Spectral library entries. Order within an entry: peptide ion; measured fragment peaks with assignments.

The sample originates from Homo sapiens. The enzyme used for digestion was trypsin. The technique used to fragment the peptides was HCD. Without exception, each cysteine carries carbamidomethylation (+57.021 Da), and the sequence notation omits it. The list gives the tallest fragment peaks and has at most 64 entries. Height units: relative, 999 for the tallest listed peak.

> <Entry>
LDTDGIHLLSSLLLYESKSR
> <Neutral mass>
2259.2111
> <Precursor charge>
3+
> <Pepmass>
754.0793
(110.039, 34)
(110.072, 112) = immonium H
(120.081, 368)
(129.103, 223)
(130.066, 49)
(130.086, 42)
(133.102, 30)
(136.076, 389) = immonium Y
(155.906, 35)
(157.134, 44)
(159.092, 76)
(166.062, 35)
(173.129, 125)
(175.120, 212) = y(1)+
(183.113, 64)
(187.145, 56)
(199.180, 67) = int. LL-CO
(201.123, 122) = a(2)+
(202.003, 40)
(217.135, 47)
(227.176, 59) = int. LL
(229.119, 196) = b(2)+
(249.160, 121) = int. LY-CO
(250.049, 43)
(251.150, 195) = int. IH
(262.151, 83) = y(2)+
(277.155, 88) = int. LY
(308.170, 62) = int. GIH
(346.223, 92)
(359.203, 94)
(364.229, 52)
(385.194, 96) = y(6)++
(407.150, 59)
(441.738, 101) = y(7)++
(446.237, 260)
(477.280, 518) = y(4)+
(513.251, 57)
(559.318, 76)
(574.275, 59)
(606.325, 507) = y(5)+
(619.847, 87)
(646.352, 247)
(678.038, 81) = y(18)+++
(748.406, 67) = precursor-NH3+++
(750.567, 67)
(752.363, 119) = b(7)+
(769.383, 999) = y(6)+
(823.467, 80) = y(14)++
(823.986, 65)
(865.444, 113) = b(8)+
(874.421, 97)
(882.478, 684) = y(7)+
(978.527, 81) = b(9)+
(995.548, 189) = y(8)+
(996.555, 278)
(1134.585, 198) = b(11)-H2O+
(1247.666, 195) = b(12)-H2O+
(1255.194, 69)
(1265.678, 198) = b(12)+
(1282.703, 214) = y(11)+
(1396.791, 85)
Reliability: 99%

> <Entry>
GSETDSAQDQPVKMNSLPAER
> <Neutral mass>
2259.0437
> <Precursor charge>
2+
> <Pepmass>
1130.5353
(175.119, 357) = y(1)+
(304.165, 49) = y(2)+
(372.154, 43) = int. QDQ
(402.166, 44) = int. DSAQ
(455.228, 155) = y(4)-NH3+
(466.242, 78)
(472.180, 46)
(472.253, 999) = y(4)+
(585.335, 146) = y(5)+
(612.226, 54)
(630.243, 119) = b(7)-H2O+
(648.251, 58) = b(7)+
(672.371, 202) = y(6)+
(676.865, 46) = y(12)-NH3++
(677.354, 55)
(758.294, 62) = b(8)-H2O+
(770.427, 66)
(771.417, 44)
(776.319, 59) = b(8)+
(786.417, 328) = y(7)+
(799.396, 52)
(806.917, 124) = y(14)++
(842.432, 56) = y(15)++
(874.323, 53) = b(9)-NH3+
(877.426, 52) = y(16)-NH3++
(885.949, 446) = y(16)++
(886.447, 579) = y(16)++ isotope
(888.439, 41)
(891.334, 309) = b(9)+
(917.455, 389) = y(8)+
(943.970, 60)
(993.987, 152) = y(18)++
(1001.388, 70) = b(10)-H2O+
(1002.371, 55) = b(10)-NH3+
(1012.525, 58)
(1019.402, 175) = b(10)+
(1034.234, 40)
(1045.552, 354) = y(9)+
(1050.016, 45)
(1058.506, 47) = y(19)++
(1109.000, 62)
(1113.513, 57)
(1113.997, 43)
(1121.529, 170) = precursor-H2O++
(1122.028, 591) = precursor-NH3++
(1122.753, 49)
(1122.799, 44)
(1128.557, 129)
(1141.536, 44)
(1144.623, 48) = y(10)+
(1215.515, 59) = b(12)+
(1241.671, 776) = y(11)+
(1352.700, 125) = y(12)-NH3+
(1369.739, 438) = y(12)+
(1484.739, 156) = y(13)+
(1485.758, 197)
(1507.178, 47)
(1612.807, 73) = y(14)+
(1770.840, 65)
(1772.790, 61)
(1773.850, 44)
(1788.792, 149) = b(17)+
(1790.826, 127)
(2311.384, 41)
Reliability: 99%

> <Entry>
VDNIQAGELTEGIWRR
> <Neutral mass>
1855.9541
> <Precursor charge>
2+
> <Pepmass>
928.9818
(112.087, 42) = immonium R-NH3
(136.075, 24)
(175.118, 196) = y(1)+
(200.139, 64) = int. NI-CO
(215.102, 54) = b(2)+
(228.133, 35) = int. NI
(230.076, 32) = int. DN
(329.144, 268) = b(3)+
(343.161, 25) = int. DNI
(356.190, 22) = int. NIQ
(414.233, 96) = a(4)+
(442.228, 76) = b(4)+
(500.273, 37) = y(3)-NH3+
(513.295, 25) = int. GIWR
(515.791, 46) = y(8)++
(531.300, 22)
(542.254, 22)
(553.260, 27) = b(5)-NH3+
(570.289, 24) = b(5)+
(580.318, 19) = y(9)++
(608.824, 39) = y(10)++
(624.296, 29) = b(6)-NH3+
(641.324, 29) = b(6)+
(644.343, 44) = y(11)++
(670.377, 62) = y(5)-NH3+
(687.403, 177) = y(5)+
(699.859, 31) = y(12)-NH3++
(708.370, 67) = y(12)++
(764.914, 56) = y(13)++
(771.867, 31)
(772.372, 34)
(782.379, 25)
(799.422, 34) = y(6)-NH3+
(810.361, 21) = b(8)-NH3+
(812.930, 19) = y(14)-H2O++
(813.423, 72) = y(14)-NH3++
(821.933, 999) = y(14)++
(870.937, 25) = y(15)-NH3++
(879.446, 39) = y(15)++
(884.935, 23)
(900.465, 72) = y(7)-NH3+
(906.970, 70)
(917.494, 23) = y(7)+
(919.975, 88) = precursor-H2O++
(920.474, 170) = precursor-NH3++
(1013.550, 53) = y(8)-NH3+
(1030.573, 48) = y(8)+
(1042.527, 20)
(1060.538, 19)
(1113.566, 20)
(1131.576, 23)
(1142.596, 26) = y(9)-NH3+
(1156.603, 29)
(1199.612, 134) = y(10)-NH3+
(1216.644, 47) = y(10)+
(1227.647, 23)
(1270.651, 133) = y(11)-NH3+
(1287.673, 55) = y(11)+
(1381.688, 35)
(1398.708, 94) = y(12)-NH3+
(1415.737, 34) = y(12)+
(1682.841, 40) = b(15)+
(1683.844, 55) = b(15)+ isotope
(1700.851, 43)
Reliability: 99%